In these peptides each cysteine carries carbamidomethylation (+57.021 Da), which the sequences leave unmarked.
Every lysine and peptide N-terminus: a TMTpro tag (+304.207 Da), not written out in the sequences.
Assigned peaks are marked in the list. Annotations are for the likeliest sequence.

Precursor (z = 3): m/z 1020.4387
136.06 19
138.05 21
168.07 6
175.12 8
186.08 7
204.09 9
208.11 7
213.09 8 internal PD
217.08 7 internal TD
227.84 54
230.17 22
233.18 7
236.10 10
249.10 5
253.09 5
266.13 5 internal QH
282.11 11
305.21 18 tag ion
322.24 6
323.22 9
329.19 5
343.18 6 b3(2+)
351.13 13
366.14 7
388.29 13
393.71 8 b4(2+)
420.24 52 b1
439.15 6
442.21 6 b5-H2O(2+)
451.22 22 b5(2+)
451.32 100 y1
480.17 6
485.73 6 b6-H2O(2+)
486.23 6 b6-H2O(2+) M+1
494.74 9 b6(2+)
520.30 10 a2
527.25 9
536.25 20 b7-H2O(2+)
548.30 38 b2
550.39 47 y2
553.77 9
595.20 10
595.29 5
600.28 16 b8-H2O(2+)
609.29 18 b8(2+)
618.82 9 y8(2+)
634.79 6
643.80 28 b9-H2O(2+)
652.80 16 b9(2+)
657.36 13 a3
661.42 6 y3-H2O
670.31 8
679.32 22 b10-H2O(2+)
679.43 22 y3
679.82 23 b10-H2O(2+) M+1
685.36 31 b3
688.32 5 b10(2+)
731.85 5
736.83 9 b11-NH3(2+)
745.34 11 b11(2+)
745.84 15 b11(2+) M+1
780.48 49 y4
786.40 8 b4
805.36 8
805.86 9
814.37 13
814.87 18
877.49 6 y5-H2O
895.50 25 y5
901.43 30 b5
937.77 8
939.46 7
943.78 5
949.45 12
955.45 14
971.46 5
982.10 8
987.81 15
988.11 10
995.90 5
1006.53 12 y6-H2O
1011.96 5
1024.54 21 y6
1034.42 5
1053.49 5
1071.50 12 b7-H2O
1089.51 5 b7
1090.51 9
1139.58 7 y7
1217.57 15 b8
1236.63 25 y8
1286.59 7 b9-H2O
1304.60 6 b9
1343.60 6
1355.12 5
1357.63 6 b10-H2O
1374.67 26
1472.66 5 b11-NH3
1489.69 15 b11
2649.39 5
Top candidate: DQHTDSTQSANS(+79.97)S(+79.97)PDEDTEVK
Probability: 99%
Chemical formula: C105[13C]14H191N29[15N]4O56P2
Calculated monoisotopic mass: 3058.2939 Da
Precursor mass error: +0.1 ppm
Bonds covered: 19 of 20
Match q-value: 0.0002
Protein match: Histone-lysine N-methyltransferase 2A (KMT2A, Q03164)
Residues: 2380-2400
Order not fixed by the main ion series: none

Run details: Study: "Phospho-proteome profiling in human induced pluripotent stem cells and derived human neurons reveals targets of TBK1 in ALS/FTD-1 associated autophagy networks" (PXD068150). The sample material stems from Homo sapiens. The sample: method: TMTpro 18-plex, Orbitrap HCD MS2. Digestion of the proteins employed trypsin. Acquired with HCD fragmentation.